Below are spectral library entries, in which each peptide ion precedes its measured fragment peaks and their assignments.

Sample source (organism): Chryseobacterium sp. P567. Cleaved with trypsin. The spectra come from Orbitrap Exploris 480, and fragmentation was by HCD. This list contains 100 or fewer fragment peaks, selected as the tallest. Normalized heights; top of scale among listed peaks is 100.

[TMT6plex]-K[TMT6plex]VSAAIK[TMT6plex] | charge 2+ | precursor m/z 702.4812
[110.07 6]
[116.32 2]
[134.21 1]
[136.08 6]
[138.43 2]
[138.54 5]
[138.65 2]
[150.33 2]
[158.14 3]
[159.13 3]
[173.15 2]
[175.12 9]
[176.16 7]
[188.16 4]
[198.09 3]
[202.07 1]
[202.08 85]
[209.11 2]
[225.17 3]
[229.09 10]
[230.17 58] "cleaved tag"
[248.18 9]
[312.13 5]
[330.27 2]
[342.18 7]
[372.24 2]
[375.27 2]
[376.28 45] "y1+"
[447.31 3]
[458.30 4] "b5++"
[471.32 2]
[489.36 12] "y2+"
[546.29 4]
[559.43 5] "a1+"
[560.40 6] "y3+"
[586.42 3]
[587.43 21] "b1+"
[587.90 3]
[589.33 8]
[589.44 2]
[602.34 7]
[617.33 8]
[619.36 10]
[623.42 5]
[623.70 2]
[623.92 5]
[625.42 3]
[631.44 5] "y4+"
[638.34 2]
[653.42 2]
[658.50 3] "a2+"
[670.35 9]
[674.40 4]
[684.40 2]
[686.50 9] "b2+"
[693.48 10] "p-H2O++"
[718.46 12] "y5+"
[735.43 3]
[773.53 6] "b3+"
[817.53 15] "y6+"
[844.57 7] "b4+"
[865.45 2]
[871.56 4]
[887.60 4] "a5+"
[915.60 14] "b5+"
[916.46 2]
[921.50 3]
[947.53 2]
[948.54 6]
[949.54 8]
[976.44 4]
[1000.69 3] "a6+"
[1017.67 2]
[1022.54 4]
[1028.69 16] "b6+"
[1046.70 4]
[1089.71 2]
[1164.55 4]
[1174.79 14]
[1182.59 3]
[1228.82 4]
[1245.83 49]
[1246.83 100]
[1247.67 3]
ID confidence: 98%